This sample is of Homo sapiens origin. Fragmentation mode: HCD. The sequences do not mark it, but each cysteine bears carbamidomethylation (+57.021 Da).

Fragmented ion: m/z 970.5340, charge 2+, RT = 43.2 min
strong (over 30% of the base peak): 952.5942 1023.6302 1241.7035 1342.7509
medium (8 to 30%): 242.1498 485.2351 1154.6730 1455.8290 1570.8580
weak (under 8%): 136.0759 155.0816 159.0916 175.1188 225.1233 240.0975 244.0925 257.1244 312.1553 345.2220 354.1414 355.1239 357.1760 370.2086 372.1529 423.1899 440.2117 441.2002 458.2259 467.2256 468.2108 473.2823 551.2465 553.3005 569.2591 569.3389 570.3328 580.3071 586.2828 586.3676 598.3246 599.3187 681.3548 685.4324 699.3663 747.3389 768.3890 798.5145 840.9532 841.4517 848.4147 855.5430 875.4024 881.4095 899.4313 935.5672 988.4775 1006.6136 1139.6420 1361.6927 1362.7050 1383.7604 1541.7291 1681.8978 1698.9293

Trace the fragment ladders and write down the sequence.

For precursor m/z 970.5340 and charge 2+: neutral mass 1939.053 Da.

The y ladder begins at 19.018 (water plus a proton) and is read from the C-terminus:
y1 175.1188: +156.1010 = R
y3 345.2220: +170.1032 = a gap that could be A + V, or G + L/I
y4 473.2823: +128.0603 = Q
y5 586.3676: +113.0853 = L/I
y6 685.4324: +99.0648 = V
y7 798.5145: +113.0821 = L/I
y8 855.5430: +57.0285 = G
y9 952.5942: +97.0512 = P
y10 1023.6302: +71.0360 = A
y11 1154.6730: +131.0428 = M
y12 1241.7035: +87.0305 = S
y13 1342.7509: +101.0474 = T
y14 1455.8290: +113.0781 = L/I
y15 1570.8580: +115.0290 = D
y16 1698.9293: +128.0713 = Q
What is left from the last y ion to MH+: 241.13 = a gap that could be L/I + Q

b-ion ladder, read starting at the N-terminus, from a single proton (1.007):
b2 242.1498: +241.1425 = a gap that could be L/I + Q
b3 370.2086: +128.0588 = Q
b4 485.2351: +115.0265 = D
b5 598.3246: +113.0895 = L/I
b6 699.3663: +101.0417 = T
b? 988.4775: +289.1112 = a gap (residues unknown)

The steps fix [241.1425]QDLTSMAPGLVLQ[170.1032]R, where a mass stands for residues that they leave open. Each L may be isoleucine.

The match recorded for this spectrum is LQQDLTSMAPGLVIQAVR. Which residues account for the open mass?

LQ accounts for the 241.1425 gap (calc. 241.143).
AV accounts for the 170.1032 gap (calc. 170.106).
Its calculated mass is 1939.056 Da, and the precursor gives 1939.053.

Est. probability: 99%
Peak identities: 952.59 is y9, 1023.63 is y10, 1342.75 is y13, 1241.70 is y12, 1154.67 is y11, 242.15 is b2, 485.24 is b4, 1455.83 is y14, 1570.86 is y15, 586.37 is y5, 357.18 is internal QDL, 1698.93 is y16, 685.43 is y6, 175.12 is y1, 244.09 is internal QD, 370.21 is b3, 473.28 is y4, 468.21 is b4-NH3, 257.12 is internal QQ, 598.32 is b5, 372.15 is internal QQD, 855.54 is y8, 345.22 is y3, 935.57 is y9-NH3, 225.12 is b2-NH3, 580.31 is b5-H2O, 681.35 is b6-H2O, 155.08 is internal PG, 458.23 is internal QDLT, 841.45 is y16-NH3++, 467.23 is b4-H2O, 899.43 is b8-H2O, 988.48 is b9, 798.51 is y7, 699.37 is b6, 569.34 is y5-NH3, 1681.90 is y16-NH3, 768.39 is b7-H2O, 840.95 is y16-H2O++